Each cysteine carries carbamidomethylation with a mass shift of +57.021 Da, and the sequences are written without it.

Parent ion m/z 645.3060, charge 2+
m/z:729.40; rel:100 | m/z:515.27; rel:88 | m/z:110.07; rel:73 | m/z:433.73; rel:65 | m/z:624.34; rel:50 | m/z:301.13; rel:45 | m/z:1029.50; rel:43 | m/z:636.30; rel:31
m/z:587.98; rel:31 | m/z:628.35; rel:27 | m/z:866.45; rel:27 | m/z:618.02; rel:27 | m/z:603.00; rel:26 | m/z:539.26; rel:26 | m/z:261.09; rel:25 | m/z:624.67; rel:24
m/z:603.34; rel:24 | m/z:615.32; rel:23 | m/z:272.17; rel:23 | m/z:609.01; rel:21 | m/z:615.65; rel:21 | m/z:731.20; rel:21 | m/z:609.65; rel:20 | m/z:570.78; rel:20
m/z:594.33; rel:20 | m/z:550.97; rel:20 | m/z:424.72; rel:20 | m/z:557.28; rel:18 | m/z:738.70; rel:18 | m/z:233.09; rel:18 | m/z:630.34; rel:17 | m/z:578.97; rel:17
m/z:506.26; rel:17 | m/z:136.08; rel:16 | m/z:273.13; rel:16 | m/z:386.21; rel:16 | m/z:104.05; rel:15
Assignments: [(104.05, "imm(M)"), (110.07, "imm(H)"), (136.08, "imm(Y)"), (233.09, "a2"), (261.09, "b2"), (272.17, "y2"), (273.13, "internal-YH-CO"), (301.13, "internal-YH"), (386.21, "y3"), (424.72, "y6-H2O++"), (433.73, "y6++"), (506.26, "y7-H2O++"), (515.27, "y7++"), (570.78, "y8-H2O++"), (628.35, "y4"), (636.30, "precursor-H2O++"), (729.40, "y5"), (866.45, "y6")]
Interpretation: MEYHTK[GG]NPR
Conf.: confident
Also possible: none found
Elemental formula: C54H84N18O17S | Precursor error: -0.6 ppm | Share of listed intensity explained: 58% | Backbone bonds with an ion: 6 of 8 | Observed mass: 1288.597 Da

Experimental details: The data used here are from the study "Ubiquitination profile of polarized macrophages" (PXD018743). Origin (species): Mus musculus. The sample: material: macrophages; treatment: vehicle (PBS); extract: K-ε-GG ubiquitin remnant peptide enrichment. The protease used was trypsin. MS2 spectra: HCD, acquired on Q Exactive.